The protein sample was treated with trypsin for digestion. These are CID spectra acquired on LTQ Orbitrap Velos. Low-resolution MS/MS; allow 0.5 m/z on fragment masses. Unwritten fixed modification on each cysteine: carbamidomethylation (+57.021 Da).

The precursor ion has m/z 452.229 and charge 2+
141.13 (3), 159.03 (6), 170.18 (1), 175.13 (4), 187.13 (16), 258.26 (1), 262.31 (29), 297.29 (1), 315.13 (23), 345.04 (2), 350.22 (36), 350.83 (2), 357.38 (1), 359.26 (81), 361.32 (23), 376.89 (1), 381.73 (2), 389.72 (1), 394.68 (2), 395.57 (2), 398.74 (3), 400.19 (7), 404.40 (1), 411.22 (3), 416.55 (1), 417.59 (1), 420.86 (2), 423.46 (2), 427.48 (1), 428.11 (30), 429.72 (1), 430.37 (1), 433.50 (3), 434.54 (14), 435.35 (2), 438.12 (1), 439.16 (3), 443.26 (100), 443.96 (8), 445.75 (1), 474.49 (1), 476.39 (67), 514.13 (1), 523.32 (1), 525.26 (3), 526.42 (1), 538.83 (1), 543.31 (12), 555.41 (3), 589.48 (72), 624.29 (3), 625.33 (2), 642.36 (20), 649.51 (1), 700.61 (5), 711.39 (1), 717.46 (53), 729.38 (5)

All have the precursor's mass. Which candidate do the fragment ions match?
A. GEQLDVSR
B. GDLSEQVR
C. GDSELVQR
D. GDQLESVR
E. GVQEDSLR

Pick A, GEQLDVSR. Tally of matched b and y ions: 14 for A, 3 for B, 4 for C, 5 for D and 3 for E.

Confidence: 0.99
Fragment matches:
- 159.03: a2
- 175.13: y1
- 187.13: b2
- 262.31: y2
- 315.13: b3
- 350.22: y6-H2O^2
- 359.26: y6^2
- 361.32: y3
- 400.19: a4
- 411.22: b4-NH3
- 443.26: precursor-H2O^2
- 476.39: y4
- 525.26: b5-H2O
- 526.42: b5-H2O 13C
- 543.31: b5
- 589.48: y5
- 624.29: b6-H2O
- 642.36: b6
- 717.46: y6
- 729.38: b7